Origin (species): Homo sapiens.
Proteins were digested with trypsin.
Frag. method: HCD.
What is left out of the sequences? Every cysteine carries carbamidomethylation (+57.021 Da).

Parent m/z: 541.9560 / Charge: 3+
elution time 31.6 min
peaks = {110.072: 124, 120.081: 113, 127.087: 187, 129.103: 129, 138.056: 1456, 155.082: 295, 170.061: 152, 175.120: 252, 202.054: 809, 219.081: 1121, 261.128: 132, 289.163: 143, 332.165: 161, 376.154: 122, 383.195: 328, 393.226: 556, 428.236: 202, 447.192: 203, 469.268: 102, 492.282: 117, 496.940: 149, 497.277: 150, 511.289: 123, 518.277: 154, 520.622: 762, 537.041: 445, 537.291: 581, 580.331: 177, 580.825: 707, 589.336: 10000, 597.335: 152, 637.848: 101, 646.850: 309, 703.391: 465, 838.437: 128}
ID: AM(ox)LDPPKPSRGPWR
Estimated confidence: very likely
Chemical formula: C72H114N22O19S; Share of listed intensity explained: 75%; Backbone bonds with an ion: 7 of 13; Protein match: E3 ubiquitin-protein ligase RNF25 (RNF25, Q96BH1)
Labelled peaks:
175.120  y1
428.236  y7(2+)
492.282  y8(2+)
589.336  y10(2+)
646.850  y11(2+)
703.391  y12(2+)
518.277  y13(3+)
219.081  b2
332.165  b3
447.192  b4
838.437  y7-17
580.331  y10-18(2+)
580.825  y10-17(2+)
637.848  y11-18(2+)
155.082  b2-64
383.195  b4-64
520.622  parent-64(3+)
261.128  internal M(ox)L
376.154  internal M(ox)LD